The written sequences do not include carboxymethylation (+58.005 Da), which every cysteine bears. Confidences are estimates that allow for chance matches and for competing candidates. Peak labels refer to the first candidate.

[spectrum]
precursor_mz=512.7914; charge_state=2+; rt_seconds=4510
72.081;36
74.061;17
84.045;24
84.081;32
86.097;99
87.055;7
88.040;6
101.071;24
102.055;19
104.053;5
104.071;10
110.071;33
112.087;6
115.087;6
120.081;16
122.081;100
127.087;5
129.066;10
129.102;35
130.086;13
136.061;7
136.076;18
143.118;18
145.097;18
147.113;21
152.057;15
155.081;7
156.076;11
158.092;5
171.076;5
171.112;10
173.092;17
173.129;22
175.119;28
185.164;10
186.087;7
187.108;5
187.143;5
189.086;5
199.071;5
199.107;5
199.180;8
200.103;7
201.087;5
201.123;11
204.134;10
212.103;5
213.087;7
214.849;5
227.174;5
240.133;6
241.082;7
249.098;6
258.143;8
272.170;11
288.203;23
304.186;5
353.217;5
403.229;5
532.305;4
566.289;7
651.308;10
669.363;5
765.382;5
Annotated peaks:
y1 +K: 147.113
y2 +G: 204.134
y6: 532.305
y7 +H: 669.363
b2 +LL: 227.174
y1-H2O: 129.102
y1-NH3: 130.086
y2-NH3: 187.108
y3-NH3: 258.143
a2: 199.180
internal GAG: 186.087
immonium E-H2O: 84.045
immonium K-NH3: 84.081
immonium L/I: 86.097
immonium E: 102.055
immonium H: 110.071
Peptide call: LLEHLSGAGK, secure, 99%
Modified residues: none
Elemental formula: C45H77N13O14
Matched intensity: 36%
Cleavages seen: 5 of 9
Protein match: ATP-dependent 6-phosphofructokinase (PFKP, F6UP74)
Observed mass: 1023.568 Da
Order not fixed by the main ion series: L5-A8

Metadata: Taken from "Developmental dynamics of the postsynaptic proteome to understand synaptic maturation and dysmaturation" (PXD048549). Species in the dataset: Callithrix jacchus and Mus musculus. Sample conditions: health: normal; time: adult; extract: postsynaptic density fraction. Proteolytic enzyme: trypsin. Measured on Q Exactive HF-X (HCD).